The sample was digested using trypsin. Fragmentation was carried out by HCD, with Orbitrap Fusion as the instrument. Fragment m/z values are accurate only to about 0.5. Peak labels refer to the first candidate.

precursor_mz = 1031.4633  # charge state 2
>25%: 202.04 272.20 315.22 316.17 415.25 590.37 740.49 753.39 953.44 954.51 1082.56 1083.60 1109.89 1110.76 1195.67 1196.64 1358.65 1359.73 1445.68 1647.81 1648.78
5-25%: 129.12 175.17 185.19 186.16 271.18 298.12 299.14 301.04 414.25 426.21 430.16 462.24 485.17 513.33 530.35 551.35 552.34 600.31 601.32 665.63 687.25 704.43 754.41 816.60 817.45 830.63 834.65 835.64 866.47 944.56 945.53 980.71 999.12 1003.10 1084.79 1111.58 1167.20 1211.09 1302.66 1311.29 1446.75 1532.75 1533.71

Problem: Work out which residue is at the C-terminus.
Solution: R = arginine.

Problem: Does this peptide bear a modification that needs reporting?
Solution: None to report.

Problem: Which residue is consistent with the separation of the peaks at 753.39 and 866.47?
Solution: Measured gap 113.08 versus residue mass 113.08: a match to leucine or isoleucine (L/I).

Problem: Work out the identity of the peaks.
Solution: 175.17 is y1, 272.20 is y2, 462.24 is y4, 590.37 is y5, 753.39 is y6, 866.47 is y7, 953.44 is y8, 1082.56 is y9, 1195.67 is y10, 1358.65 is y11, 1445.68 is y12, 1532.75 is y13, 1647.81 is y14, 202.04 is b2, 316.17 is b3, 415.25 is b4, 530.35 is b5, 704.43 is b7, 185.19 is b2-NH3, 298.12 is b3-H2O, 299.14 is b3-NH3, 513.33 is b5-NH3, 600.31 is b6-NH3, 687.25 is b7-NH3, 754.41 is y6 isotope, 954.51 is y8 isotope, 1083.60 is y9 isotope, 1359.73 is y11 isotope, 1446.75 is y12 isotope, 1533.71 is y13 isotope, 1648.78 is y14 isotope

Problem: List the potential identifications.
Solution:
1. NSNVDSSYLESLYQSCPR | firm

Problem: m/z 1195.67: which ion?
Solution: m/z 1195.67 is labelled y10, which refers to the last 10 residues (LESLYQSCPR), charge 1+.

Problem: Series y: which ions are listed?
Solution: y1, y2, y4, y5, y6, y7, y8, y9, y10, y11, y12, y13 and y14.

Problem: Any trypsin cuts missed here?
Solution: There are none.

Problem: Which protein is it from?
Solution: Zinc finger CCCH-type antiviral protein 1 (ZC3HAV1, Q7Z2W4), residues 630 to 647.